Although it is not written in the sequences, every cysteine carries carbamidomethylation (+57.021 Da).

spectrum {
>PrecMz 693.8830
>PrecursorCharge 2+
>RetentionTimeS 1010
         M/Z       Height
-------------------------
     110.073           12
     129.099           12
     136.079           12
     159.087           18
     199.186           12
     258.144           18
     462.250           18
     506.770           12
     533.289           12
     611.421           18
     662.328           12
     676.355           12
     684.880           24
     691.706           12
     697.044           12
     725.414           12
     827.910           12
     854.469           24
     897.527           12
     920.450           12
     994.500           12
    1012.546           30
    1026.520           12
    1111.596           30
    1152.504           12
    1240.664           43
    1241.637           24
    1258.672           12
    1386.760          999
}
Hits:
1) RLNLIDEASVEK (0.99)
Elemental formula: C59H103N17O21
Monoisotopic mass: 1385.7514 Da
Error: +0.0 ppm
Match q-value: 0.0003
Observed mass: 1385.751 Da
Residues the ladder does not order: R1-D6
Annotated peaks: y_4 462.25, y_5 533.29, y_6 662.33, b_6 725.41, b_7 854.47, b_9 1012.55, b_9^2 506.77, b_10 1111.60, b_11 1240.66, y_2-H2O 258.14, precursor-H2O^2 684.88

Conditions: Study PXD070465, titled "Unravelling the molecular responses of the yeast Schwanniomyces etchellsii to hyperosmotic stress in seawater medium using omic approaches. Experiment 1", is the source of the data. Sample conditions: organism: Schwanniomyces etchellsii; strain: CECT 11406; material: yeast cells. Digestion of the proteins employed trypsin. Acquired on TripleTOF 6600+.